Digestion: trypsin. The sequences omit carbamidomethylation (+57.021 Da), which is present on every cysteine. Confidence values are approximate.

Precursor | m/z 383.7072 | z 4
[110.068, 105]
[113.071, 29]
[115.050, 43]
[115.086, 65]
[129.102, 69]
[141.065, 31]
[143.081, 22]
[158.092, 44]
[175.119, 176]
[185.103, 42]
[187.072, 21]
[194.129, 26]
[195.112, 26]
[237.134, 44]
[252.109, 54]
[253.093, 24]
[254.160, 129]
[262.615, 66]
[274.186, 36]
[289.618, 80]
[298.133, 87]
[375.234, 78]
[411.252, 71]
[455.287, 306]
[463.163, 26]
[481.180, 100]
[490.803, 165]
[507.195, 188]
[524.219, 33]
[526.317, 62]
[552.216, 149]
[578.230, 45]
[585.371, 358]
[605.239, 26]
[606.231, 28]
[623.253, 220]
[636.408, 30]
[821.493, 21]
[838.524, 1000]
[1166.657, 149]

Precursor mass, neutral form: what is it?
The value is 1530.800 Da, the product of (m/z − 1.00728) and 4.

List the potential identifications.
GGNHDAAAPRPITVR
Reliability: 99%

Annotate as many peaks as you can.
ion	m/z
y7	838.524
y5	585.371
y8^2+	455.287
b7	623.253
y1	175.119
y9^2+	490.803
y11	1166.657
b6	552.216
internal PR	254.160
b5	481.180
y3	375.234
y7-NH3^2+	411.252
internal AA-CO	115.086
y10^2+	526.317
internal NH	252.109
y1-NH3	158.092
b2	115.050
y2	274.186
a6	524.219
b7-NH3	606.231
b5-H2O	463.163
b7-H2O	605.239
internal HD	253.093
internal AA	143.081
y7-NH3	821.493
internal DA	187.072